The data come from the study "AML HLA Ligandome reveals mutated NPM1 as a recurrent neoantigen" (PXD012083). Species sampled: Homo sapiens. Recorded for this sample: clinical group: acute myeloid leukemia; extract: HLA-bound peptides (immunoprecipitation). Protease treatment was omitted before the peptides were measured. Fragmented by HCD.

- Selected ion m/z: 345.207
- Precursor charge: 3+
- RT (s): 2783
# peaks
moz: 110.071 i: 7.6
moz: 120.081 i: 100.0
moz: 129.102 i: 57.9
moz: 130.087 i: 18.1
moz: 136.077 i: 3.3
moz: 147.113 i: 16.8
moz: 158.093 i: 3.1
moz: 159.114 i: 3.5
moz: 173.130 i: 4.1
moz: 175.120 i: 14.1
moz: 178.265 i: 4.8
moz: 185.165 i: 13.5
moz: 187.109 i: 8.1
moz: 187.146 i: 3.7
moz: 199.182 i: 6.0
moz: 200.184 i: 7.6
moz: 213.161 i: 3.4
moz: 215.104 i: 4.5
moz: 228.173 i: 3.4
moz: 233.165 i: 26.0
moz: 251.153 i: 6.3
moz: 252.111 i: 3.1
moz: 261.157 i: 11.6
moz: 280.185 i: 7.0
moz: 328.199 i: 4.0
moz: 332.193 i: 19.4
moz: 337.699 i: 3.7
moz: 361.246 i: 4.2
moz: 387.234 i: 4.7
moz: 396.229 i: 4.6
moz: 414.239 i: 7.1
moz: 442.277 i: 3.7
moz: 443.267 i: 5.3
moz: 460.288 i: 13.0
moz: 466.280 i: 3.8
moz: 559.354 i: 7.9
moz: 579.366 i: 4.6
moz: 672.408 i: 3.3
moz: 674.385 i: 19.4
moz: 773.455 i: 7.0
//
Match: FIVDVKANK
Match probability: 0.99
PTMs: none
Elemental formula: C48H80N12O13
Monoisotopic mass: 1032.5968 Da
Share of listed intensity explained: 80%
Protein match: Large ribosomal subunit protein uL23 (RPL23A, P62750)
Position in protein: 98-106
Observed mass: 1032.599 Da
Peak identities: 120.081 imm(F) | 129.102 y1-H2O+ | 130.087 y1-NH3+ | 147.113 y1+ | 185.165 internal IV-CO | 187.109 internal VD-CO | 213.161 internal IV | 215.104 internal VD | 228.173 internal VK | 233.165 a2+ | 261.157 b2+ | 280.185 y5++ | 332.193 y3+ | 337.699 y6++ | 387.234 b7++ | 414.239 internal DVKA | 442.277 y4-H2O+ | 443.267 y4-NH3+ | 460.288 y4+ | 559.354 y5+ | 674.385 y6+ | 773.455 b7+